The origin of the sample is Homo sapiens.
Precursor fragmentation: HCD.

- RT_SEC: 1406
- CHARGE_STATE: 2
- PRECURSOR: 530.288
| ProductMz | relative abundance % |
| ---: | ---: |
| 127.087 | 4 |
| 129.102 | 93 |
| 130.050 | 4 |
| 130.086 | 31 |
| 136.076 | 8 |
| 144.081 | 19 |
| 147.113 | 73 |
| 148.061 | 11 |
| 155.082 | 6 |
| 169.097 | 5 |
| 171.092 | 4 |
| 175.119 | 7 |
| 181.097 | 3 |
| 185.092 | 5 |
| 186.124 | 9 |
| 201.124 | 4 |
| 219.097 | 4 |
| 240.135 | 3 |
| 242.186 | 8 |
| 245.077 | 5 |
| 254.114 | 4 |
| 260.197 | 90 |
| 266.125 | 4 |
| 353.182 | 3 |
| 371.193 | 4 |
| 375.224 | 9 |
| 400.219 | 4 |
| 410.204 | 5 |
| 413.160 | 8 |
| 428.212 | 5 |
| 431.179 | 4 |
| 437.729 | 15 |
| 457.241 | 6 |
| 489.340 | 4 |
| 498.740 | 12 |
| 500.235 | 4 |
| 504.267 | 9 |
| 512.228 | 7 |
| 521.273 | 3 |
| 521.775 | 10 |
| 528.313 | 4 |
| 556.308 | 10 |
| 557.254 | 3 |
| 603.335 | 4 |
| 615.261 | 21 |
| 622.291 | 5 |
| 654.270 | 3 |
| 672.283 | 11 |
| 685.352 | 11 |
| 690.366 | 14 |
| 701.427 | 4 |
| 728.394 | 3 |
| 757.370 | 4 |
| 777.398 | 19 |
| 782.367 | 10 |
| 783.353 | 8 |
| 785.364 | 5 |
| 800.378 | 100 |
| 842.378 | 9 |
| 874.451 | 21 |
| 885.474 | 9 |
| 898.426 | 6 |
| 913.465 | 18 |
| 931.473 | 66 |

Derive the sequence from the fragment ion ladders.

With a charge of 2+, the precursor at m/z 530.288 amounts to 1058.561 Da as a neutral molecule.

y ions in order from the C-terminus, measured from water plus a proton (19.018):
y1 147.113: +128.095 = K
y2 260.197: +113.084 = L/I
y3 375.224: +115.027 = D
y4 504.267: +129.043 = E
y5 603.335: +99.068 = V
y6 690.366: +87.031 = S
y7 777.398: +87.032 = S
y8 874.451: +97.053 = P
y9 931.473: +57.022 = G
Spacing between the final y ion and MH+: 128.10 = K

Reading from the N-terminal end, the b series starts at a proton (1.007):
b2 186.124: +185.117 = a gap that could be G + K
b 457.241: +271.117 = a gap that could be D + R
b 556.308: +99.067 = V
b 685.352: +129.044 = E
b 800.378: +115.026 = D
b 913.465: +113.087 = L/I
Interval from the last b ion to the full peptide (MH+ less H2O): 128.09 = K

The matching sequence is KGPSSVEDIK, which has a calculated mass of 1058.561 Da. The masses do not tell L from I, so that choice is not read from the ladders.

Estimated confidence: very high
Annotation: {"y1+": 147.113, "y2+": 260.197, "y3+": 375.224, "y4+": 504.267, "y5+": 603.335, "y6+": 690.366, "y7+": 777.398, "y8+": 874.451, "y8++": 437.729, "y9+": 931.473, "b2+": 186.124, "b5+": 457.241, "b6+": 556.308, "b7+": 685.352, "b8+": 800.378, "b9+": 913.465, "y1-H2O+": 129.102, "y1-NH3+": 130.086, "y2-H2O+": 242.186, "b2-NH3+": 169.097, "b4-NH3+": 353.182, "b8-H2O+": 782.367, "b8-NH3+": 783.353, "a6+": 528.313, "a9+": 885.474, "p-NH3++": 521.775, "internal GP-CO": 127.087, "internal GP": 155.082, "internal PS": 185.092, "internal ED": 245.077, "internal PSSV": 371.193, "internal SVED": 431.179, "internal PSSVE": 500.235, "internal PSSVED": 615.261}